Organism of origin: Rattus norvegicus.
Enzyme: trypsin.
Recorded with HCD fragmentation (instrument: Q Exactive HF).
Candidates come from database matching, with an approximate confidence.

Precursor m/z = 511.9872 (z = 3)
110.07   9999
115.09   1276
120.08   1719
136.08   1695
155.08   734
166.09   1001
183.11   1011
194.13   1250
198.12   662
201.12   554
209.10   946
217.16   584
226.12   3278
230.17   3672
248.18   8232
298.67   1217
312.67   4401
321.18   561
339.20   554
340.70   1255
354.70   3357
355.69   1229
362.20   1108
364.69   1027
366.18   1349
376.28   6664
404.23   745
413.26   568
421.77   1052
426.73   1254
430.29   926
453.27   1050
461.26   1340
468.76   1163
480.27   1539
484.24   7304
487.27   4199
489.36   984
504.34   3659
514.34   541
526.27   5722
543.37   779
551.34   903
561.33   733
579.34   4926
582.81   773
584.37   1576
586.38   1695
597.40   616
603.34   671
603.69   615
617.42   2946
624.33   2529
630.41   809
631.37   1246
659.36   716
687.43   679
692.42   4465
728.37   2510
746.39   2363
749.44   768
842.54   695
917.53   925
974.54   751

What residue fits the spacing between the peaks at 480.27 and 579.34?
The gap amounts to 99.07; the matching residue is valine (V) at residue mass 99.07.

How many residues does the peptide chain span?
Its length is 9 residues.

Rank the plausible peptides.
[TMT6plex]-YSVIPQIQK[TMT6plex] (secure)

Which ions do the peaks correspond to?
ion	m/z
imm Y	136.08
whole tag	230.17
int(IPQ)	339.20
y1+	376.28
y5-NH3++	413.26
y5++	421.77
b2+	480.27
y2+	504.34
a3+	551.34
b3-H2O+	561.33
b3+	579.34
y3+	617.42
b4+	692.42
y5+	842.54
b6+	917.53

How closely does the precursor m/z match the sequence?
Computed m/z 511.9850, giving +4.3 ppm error.